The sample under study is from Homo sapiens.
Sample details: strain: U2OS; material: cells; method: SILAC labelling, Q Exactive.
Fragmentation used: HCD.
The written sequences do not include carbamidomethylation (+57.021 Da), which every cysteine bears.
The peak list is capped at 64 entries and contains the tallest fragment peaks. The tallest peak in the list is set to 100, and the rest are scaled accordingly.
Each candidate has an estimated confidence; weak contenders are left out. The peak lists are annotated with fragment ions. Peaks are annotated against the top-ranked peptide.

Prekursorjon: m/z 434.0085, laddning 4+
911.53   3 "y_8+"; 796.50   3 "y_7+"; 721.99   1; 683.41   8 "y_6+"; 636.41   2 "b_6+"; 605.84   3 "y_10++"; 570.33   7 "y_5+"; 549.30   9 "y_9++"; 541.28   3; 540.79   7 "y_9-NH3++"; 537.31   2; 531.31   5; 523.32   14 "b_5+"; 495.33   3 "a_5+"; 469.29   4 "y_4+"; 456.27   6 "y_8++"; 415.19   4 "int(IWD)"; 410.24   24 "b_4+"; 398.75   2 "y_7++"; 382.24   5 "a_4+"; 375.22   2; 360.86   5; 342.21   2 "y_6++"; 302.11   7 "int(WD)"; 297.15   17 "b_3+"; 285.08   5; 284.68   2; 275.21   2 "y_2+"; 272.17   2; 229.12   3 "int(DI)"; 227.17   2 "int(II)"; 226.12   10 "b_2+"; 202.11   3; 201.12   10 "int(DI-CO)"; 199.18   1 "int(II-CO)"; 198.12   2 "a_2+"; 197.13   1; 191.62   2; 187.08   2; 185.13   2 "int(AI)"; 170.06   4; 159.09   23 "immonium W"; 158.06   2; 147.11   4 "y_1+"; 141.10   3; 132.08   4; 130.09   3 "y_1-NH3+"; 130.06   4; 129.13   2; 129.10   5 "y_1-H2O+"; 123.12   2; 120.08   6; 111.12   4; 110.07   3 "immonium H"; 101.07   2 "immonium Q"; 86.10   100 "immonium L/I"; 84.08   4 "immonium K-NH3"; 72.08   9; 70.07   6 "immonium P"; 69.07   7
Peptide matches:
- PQAIIIWDILTGHKK | 99%
Modifications: none; Chemical formula: C82H133N21O20; Calculated mass: 1732.0036 Da; Share of listed intensity explained: 79%; Protein match: Eukaryotic translation initiation factor 3 subunit B (EIF3B, P55884); Residues: 401-415; Organism: Homo sapiens; Neutral mass: 1732.005 Da